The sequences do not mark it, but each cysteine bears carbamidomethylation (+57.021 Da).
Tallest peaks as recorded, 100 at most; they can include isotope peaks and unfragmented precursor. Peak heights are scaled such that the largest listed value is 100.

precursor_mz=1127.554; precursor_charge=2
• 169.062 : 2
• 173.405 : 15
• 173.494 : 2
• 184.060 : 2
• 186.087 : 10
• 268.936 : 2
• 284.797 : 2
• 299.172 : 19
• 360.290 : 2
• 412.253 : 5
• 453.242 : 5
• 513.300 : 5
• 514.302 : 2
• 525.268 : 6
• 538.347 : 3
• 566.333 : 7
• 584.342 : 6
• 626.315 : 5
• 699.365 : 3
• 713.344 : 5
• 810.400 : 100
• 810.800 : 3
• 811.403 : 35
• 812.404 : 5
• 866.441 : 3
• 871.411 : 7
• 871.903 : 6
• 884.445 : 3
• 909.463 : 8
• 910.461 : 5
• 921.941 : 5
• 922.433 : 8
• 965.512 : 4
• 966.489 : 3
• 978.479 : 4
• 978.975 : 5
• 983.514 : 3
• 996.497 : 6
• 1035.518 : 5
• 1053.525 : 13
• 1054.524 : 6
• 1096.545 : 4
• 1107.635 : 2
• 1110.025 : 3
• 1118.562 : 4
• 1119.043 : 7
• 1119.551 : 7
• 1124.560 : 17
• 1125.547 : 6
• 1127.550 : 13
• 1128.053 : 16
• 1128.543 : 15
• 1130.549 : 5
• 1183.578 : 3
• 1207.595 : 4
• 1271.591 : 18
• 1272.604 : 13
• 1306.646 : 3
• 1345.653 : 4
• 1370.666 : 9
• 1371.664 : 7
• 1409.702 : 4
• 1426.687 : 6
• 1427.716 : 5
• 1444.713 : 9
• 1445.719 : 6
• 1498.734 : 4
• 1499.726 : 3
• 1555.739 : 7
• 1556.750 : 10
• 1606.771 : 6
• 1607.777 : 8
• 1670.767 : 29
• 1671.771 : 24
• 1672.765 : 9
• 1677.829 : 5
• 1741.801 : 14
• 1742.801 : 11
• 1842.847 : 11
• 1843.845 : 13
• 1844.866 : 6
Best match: GQILTAN[Deamidated]GQVM[Oxidation]AGSVPSTSQYK (99%)
Modifications: deamidation on N7 and oxidation on M11; Explained intensity: 85%; Species: Ferrimicrobium acidiphilum; Residues whose order the peaks leave open: G1-Q2, S19-K22
Matched peaks: b2-17 169.062; b2 186.087; b3 299.172; b4 412.253; b5 513.300; b5 M+1 514.302; y4 525.268; b6-18 566.333; b6 584.342; y5 626.315; b7 699.365; y6 713.344; y7 810.400; y7 M+1 811.403; y7 M+2 812.404; b9-18 866.441; y17^2+ 871.411; b9 884.445; y8 909.463; y8 M+1 910.461; y18^2+ 921.941; b10-18 965.512; b10-17 966.489; y19^2+ 978.479; y19^2+ M+1 978.975; b10 983.514; y9 996.497; y10-18 1035.518; y10 1053.525; y10 M+1 1054.524; precursor-18^2+ 1118.562; precursor-17^2+ 1119.043; precursor-17^2+ M+1 1119.551; y11 1124.560; precursor^2+ 1127.550; precursor^2+ M+1 1128.053; b11 1130.549; b12-18 1183.578; y12-64 1207.595; y12 1271.591; y12 M+1 1272.604; b14 1345.653; y13 1370.666; y13 M+1 1371.664; b15-18 1426.687; b15 1444.713; b15 M+1 1445.719; y14 1498.734; y14 M+1 1499.726; y15 1555.739; y15 M+1 1556.750; y16-64 1606.771; y16-64 M+1 1607.777; y16 1670.767; y16 M+1 1671.771; y16 M+2 1672.765; y17 1741.801; y17 M+1 1742.801; y18 1842.847; y18 M+1 1843.845

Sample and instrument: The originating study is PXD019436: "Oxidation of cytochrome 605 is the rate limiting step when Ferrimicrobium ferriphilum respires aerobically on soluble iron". Material from Ferrimicrobium acidiphilum DSM 19497 was analysed. Conditions of this sample: strain: DSM 19497; material: cells. The enzyme used for digestion was trypsin. Acquisition details: instrument Orbitrap Fusion, fragmentation HCD.